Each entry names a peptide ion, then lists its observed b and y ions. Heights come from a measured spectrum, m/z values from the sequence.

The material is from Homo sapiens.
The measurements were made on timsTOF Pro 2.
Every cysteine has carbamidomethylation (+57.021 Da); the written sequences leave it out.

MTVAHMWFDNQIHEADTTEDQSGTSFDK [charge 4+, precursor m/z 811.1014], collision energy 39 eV
233.095=56 = b2
262.140=29 = y2
270.634=6 = b5++
371.174=62 = y7++
409.208=46 = y3
435.204=42 = y8++
496.240=53 = y4
540.260=42 = b5
557.238=34 = y10++
597.288=99 = y5
617.263=42 = b10++
654.309=83 = y6
671.300=55 = b6
741.341=63 = y7
806.363=72 = b13++
857.380=34 = b7
869.400=37 = y8
870.885=57 = b14++
906.403=55 = b15++
963.917=61 = b16++
984.427=62 = y9
1004.448=38 = b8
1014.441=51 = b17++
1064.964=100 = b18++
1113.469=28 = y10
1119.475=53 = b9
1129.486=83 = b19++
1186.999=75 = b20++
1233.518=31 = b10
1251.028=53 = b21++
1351.569=64 = y23++
1361.577=38 = b11
1474.661=36 = b12
1611.719=38 = b13

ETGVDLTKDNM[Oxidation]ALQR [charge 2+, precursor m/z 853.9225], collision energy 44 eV
303.178=48 = y2
487.299=50 = y4
502.214=34 = b5
615.298=100 = b6
748.377=66 = y6
844.441=58 = b8
863.404=19 = y7
991.499=38 = y8
1092.547=75 = y9
1205.631=57 = y10
1320.658=34 = y11
1476.748=19 = y13

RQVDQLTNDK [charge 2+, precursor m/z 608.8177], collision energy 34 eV
262.140=27 = y2
376.183=48 = y3
384.235=42 = b3
477.230=76 = y4
499.262=69 = b4
590.314=39 = y5
627.321=100 = b5
718.373=47 = y6
740.405=57 = b6
833.400=40 = y7
841.453=63 = b7
932.468=54 = y8
955.496=25 = b8
1060.527=16 = y9
1070.522=72 = b9

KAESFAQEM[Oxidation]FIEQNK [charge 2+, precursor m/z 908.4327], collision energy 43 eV
416.214=46 = b4
518.257=50 = y4
563.282=40 = b5
634.320=45 = b6
891.421=53 = b8
1182.546=100 = y9
1253.583=36 = y10
1298.609=48 = b11

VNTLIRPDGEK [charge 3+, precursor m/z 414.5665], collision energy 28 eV
276.155=100 = y2
315.166=30 = b3
333.177=38 = y3
351.182=86 = y6++
407.725=50 = y7++
428.250=50 = b4
448.204=24 = y4
464.267=44 = y8++
514.790=37 = y9++
545.257=17 = y5
571.812=57 = y10++
701.358=25 = y6
814.442=33 = y7
909.515=14 = b8
927.526=21 = y8
1028.573=30 = y9

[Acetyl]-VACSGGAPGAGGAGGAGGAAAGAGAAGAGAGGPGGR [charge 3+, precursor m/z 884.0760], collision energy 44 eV
414.210=77 = y11++
478.239=77 = y13++
500.258=65 = y6
513.757=100 = y14++
571.295=48 = y7
741.364=54 = y21++
756.375=14 = y10
827.412=48 = y11
890.925=6 = y26++
898.449=48 = y12
955.470=54 = y13
1026.508=32 = y14
1055.458=7 = b13
1354.580=39 = b18